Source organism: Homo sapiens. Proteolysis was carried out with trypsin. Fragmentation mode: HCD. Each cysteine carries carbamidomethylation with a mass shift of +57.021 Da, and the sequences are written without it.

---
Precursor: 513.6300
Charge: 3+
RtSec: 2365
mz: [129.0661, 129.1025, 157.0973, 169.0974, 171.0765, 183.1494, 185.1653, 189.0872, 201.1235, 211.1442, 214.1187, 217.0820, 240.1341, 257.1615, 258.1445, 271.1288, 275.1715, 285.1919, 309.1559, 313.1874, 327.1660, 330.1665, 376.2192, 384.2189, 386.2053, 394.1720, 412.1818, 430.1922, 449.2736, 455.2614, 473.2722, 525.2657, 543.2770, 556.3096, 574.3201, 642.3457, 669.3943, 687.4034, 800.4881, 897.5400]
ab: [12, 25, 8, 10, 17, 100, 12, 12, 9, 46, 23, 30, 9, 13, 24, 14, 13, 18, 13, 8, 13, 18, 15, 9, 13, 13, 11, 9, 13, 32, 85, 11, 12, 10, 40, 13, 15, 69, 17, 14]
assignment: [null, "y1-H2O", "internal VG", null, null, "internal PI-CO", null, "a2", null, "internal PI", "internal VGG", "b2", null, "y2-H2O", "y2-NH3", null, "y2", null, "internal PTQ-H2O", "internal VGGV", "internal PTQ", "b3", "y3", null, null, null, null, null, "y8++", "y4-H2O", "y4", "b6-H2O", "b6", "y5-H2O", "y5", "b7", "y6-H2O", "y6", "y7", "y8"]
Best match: TDIVGGVPIITPTQK
Posterior probability: 0.99
Mods: none
Matched intensity: 82%
Protein: Pleckstrin homology domain-containing family A member 1 (PLEKHA1, Q9HB21)
Order not shown by the fragments: T1-D2, V4-G6, Q14-K15